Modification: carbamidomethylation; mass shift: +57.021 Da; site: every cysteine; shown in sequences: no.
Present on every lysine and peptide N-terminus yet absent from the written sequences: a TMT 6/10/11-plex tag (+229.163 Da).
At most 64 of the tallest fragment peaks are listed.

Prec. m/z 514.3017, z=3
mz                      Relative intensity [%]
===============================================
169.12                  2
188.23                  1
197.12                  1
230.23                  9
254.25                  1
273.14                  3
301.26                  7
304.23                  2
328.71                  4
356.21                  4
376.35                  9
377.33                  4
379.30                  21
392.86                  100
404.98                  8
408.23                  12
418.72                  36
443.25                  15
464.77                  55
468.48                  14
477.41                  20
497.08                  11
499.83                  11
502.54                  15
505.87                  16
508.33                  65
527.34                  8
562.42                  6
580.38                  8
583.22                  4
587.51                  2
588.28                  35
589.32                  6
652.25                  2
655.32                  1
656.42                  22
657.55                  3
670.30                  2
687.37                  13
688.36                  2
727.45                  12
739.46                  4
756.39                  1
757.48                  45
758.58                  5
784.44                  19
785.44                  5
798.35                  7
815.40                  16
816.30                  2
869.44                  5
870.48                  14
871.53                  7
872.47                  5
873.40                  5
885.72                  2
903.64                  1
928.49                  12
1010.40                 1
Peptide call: VVVETPVGLNER - very strong
Modifications: only the fixed ones
Backbone bonds with an ion: 7 of 11
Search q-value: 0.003
Protein match: Chaperone protein DnaJ (dnaJ, P08622)
Protein positions: 325-336
Measured neutral mass: 1539.883 Da
Stretches of unproven order: V1-V3, N10-R12
Interpreted peaks: a1 (301.26), b5++ (379.30), y7++ (392.86), b6-H2O++ (418.72), y8++ (443.25), b7-H2O++ (468.48), b7++ (477.41), b8-H2O++ (497.08), b8++ (505.87), b3 (527.34), b9++ (562.42), y5 (588.28), y5 13C (589.32), b4 (656.42), b4 13C (657.55), y6 (687.37), y6 13C (688.36), b5-H2O (739.46), b5 (757.48), b5 13C (758.58), y7 (784.44), y7 13C (785.44)

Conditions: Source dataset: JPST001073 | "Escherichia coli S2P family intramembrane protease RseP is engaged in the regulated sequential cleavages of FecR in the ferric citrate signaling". The sample is from Escherichia coli. The study searched for new substrates and physiological roles of the E. coli intramembrane protease RseP. Membrane fractions from a ΔrseA ΔrseP strain expressing wild-type RseP or the proteolytically inactive RseP(E23Q) (three biological replicates each) were compared by TMT 6-plex quantitative proteomics. Sample details: strain: K-12 ΔrseA ΔrseP (KK377); material: cells; extract: membrane fraction; medium: L broth with 0.4% glucose, 1 mM IPTG, 1 mM cAMP; time: mid-log phase; method: TMT 6-plex, SPS-MS3, Orbitrap Fusion Lumos, CID ion trap MS2; tmt channels: RseP wild type and RseP(E23Q) mutant, 3 replicates each. enzyme=trypsin. Low-resolution MS/MS; allow 0.5 m/z on fragment masses.